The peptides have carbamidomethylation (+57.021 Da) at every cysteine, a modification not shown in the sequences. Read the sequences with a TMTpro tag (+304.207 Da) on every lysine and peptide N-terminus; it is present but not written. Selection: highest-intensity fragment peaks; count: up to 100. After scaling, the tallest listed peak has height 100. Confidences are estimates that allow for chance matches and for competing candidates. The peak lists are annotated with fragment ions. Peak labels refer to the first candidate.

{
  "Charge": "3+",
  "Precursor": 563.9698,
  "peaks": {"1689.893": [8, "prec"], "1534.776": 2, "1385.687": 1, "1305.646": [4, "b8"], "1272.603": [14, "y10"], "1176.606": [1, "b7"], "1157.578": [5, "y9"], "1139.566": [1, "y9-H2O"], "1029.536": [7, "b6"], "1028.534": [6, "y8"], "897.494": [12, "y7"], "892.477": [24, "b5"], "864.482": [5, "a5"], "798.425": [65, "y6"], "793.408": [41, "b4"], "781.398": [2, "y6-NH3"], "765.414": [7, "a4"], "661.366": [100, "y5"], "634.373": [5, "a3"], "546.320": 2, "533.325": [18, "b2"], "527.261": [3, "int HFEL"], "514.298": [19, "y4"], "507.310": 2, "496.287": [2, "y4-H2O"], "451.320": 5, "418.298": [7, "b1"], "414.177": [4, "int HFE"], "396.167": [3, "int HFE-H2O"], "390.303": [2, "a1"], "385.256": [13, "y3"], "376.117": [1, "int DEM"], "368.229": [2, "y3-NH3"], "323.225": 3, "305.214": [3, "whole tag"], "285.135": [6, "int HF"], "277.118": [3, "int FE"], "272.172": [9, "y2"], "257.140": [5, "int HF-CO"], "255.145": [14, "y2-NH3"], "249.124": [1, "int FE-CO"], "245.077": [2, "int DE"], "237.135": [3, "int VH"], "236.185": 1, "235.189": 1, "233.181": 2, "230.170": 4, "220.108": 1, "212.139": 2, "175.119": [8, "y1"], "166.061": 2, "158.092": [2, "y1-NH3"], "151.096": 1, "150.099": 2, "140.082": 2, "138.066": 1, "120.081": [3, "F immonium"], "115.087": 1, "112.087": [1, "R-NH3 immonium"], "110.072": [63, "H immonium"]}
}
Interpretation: IDEMVHFELPR (99%)
Elemental formula: C70[13C]7H121N17[15N]2O21S; Precursor error: -0.3 ppm; Cleavages seen: 10 of 10; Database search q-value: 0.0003; From protein: ATPase family AAA domain-containing protein 3A (ATAD3A, A0A9F5ILT0); Residues: 299-309; Precursor neutral mass: 1688.888 Da; Residues whose order the peaks leave open: none

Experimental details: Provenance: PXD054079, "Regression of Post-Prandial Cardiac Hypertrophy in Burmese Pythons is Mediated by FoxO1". The biological source of the sample is Python bivittatus. Experimental condition: material: heart ventricle tissue; mixed: pooled feeding timepoints (TMT multiplex). Enzyme: trypsin. Source instrument: Q Exactive HF-X. The software merged each recognised isotope cluster into one peak at charge 1.